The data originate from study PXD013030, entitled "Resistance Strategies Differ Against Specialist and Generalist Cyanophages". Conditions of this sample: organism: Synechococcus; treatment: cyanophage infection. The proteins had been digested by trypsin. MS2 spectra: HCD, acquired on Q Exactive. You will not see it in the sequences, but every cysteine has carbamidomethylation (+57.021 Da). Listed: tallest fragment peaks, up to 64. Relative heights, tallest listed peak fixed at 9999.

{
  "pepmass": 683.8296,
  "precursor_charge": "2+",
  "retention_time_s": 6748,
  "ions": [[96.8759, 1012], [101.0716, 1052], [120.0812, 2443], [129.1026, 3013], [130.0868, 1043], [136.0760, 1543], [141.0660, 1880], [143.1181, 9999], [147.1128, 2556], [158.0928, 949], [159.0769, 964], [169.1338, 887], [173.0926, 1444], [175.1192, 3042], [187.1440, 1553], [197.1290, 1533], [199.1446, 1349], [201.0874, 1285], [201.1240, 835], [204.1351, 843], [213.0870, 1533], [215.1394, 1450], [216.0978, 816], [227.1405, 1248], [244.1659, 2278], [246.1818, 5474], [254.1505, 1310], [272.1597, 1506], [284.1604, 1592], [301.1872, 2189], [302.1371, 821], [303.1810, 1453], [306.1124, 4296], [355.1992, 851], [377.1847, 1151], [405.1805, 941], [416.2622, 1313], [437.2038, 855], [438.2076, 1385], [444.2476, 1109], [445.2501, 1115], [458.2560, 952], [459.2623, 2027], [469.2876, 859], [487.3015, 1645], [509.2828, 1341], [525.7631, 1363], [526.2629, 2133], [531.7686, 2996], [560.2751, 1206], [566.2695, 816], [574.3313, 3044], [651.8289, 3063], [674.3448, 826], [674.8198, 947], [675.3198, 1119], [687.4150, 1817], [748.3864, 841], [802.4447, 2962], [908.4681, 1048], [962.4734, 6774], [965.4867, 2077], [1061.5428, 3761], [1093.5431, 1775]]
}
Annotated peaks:
  175.1192 y1 +R
  303.1810 y2 +Q
  416.2622 y3 +L
  487.3015 y4 +A
  574.3313 y5 +S
  687.4150 y6 +L
  802.4447 y7 +D
  962.4734 y8 +C
  1061.5428 y9 +V
  159.0769 b2 +TG
  306.1124 b3 +M[Oxidation]
  405.1805 b4 +V
  158.0928 y1-17
  469.2876 y4-18
  141.0660 b2-18
  377.1847 a4
  651.8289 precursor-64^2+
  674.8198 precursor-18^2+
  675.3198 precursor-17^2+
  254.1505 int(LSA-18)
  272.1597 int(LSA)
  101.0716 imm Q
Potential peptides:
#1 TGM[Oxidation]VCDLSALQR, near certain, 99%
Modifications: oxidation on M3; Precursor mass error: +4.8 ppm; Explained intensity: 38%; Neutral mass: 1365.645 Da